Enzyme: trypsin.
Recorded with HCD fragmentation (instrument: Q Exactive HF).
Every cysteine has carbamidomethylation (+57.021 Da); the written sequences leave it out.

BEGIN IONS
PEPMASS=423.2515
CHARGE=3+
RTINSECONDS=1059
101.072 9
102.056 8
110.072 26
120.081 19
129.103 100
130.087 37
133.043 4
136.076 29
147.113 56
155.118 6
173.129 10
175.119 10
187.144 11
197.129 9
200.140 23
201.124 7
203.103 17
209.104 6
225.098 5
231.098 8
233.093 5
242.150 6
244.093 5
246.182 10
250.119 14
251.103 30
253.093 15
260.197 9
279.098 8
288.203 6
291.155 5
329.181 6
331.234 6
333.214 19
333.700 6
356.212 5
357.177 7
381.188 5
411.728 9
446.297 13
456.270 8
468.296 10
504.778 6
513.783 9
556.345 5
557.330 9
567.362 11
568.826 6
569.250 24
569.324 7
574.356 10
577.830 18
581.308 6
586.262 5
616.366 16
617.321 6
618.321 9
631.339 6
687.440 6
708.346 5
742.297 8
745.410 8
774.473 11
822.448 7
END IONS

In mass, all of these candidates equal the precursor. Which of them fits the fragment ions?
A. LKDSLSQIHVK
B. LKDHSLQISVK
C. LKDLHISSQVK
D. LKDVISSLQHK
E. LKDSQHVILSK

B, that is, LKDHSLQISVK. Matched fragment ions of the b and y series: 7 for A, 14 for B, 5 for C, 4 for D and 4 for E.

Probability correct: 0.99
Peak assignments:
| m/z | ion |
|---|---|
| 129.103 | y1-18 |
| 147.113 | y1 |
| 130.087 | y1-17 |
| 110.072 | Imm-H |
| 333.214 | y3 |
| 577.830 | y10(2+) |
| 446.297 | y4 |
| 774.473 | y7 |
| 246.182 | y2 |
| 574.356 | y5 |
| 557.330 | y5-17 |
| 513.783 | y9(2+) |
| 411.728 | b7(2+) |
| 101.072 | Imm-Q |
| 456.270 | y8(2+) |
| 822.448 | b7 |
| 569.324 | y10-18(2+)+i |
| 504.778 | y9-18(2+) |
| 568.826 | y10-18(2+) |
| 687.440 | y6 |
| 329.181 | SLQ internal |
| 581.308 | b5 |
| 291.155 | b5(2+) |
| 381.188 | KDH internal |
| 556.345 | y5-18 |